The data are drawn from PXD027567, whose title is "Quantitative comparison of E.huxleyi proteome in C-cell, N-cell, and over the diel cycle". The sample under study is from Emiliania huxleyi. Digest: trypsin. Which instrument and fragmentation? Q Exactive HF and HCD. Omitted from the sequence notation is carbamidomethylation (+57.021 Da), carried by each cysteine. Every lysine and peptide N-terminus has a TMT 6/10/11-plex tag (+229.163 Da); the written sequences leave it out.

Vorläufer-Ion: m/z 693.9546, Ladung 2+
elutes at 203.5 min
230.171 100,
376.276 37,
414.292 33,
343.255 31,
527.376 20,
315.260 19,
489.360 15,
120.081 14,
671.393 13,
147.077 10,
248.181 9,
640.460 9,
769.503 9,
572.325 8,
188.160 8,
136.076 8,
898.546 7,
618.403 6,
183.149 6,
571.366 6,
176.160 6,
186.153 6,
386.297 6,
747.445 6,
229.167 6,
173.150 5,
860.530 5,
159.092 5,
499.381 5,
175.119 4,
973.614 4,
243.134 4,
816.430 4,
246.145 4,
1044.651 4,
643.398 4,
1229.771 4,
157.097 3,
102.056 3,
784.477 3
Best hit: LALLEEIK
Assignment confidence: high
Chemical formula: C59[13C]8H117N11[15N]2O17; Precursor error: +3.4 ppm; Observed mass: 1385.895 Da
Ions assigned: 102.056 (Imm-E), 230.171 (tag ion), 243.134 (internal LE), 315.260 (a1), 343.255 (b1), 376.276 (y1), 386.297 (a2), 414.292 (b2), 489.360 (y2), 499.381 (a3), 527.376 (b3), 618.403 (y3), 640.460 (b4), 747.445 (y4), 769.503 (b5), 860.530 (y5), 898.546 (b6), 973.614 (y6), 1044.651 (y7)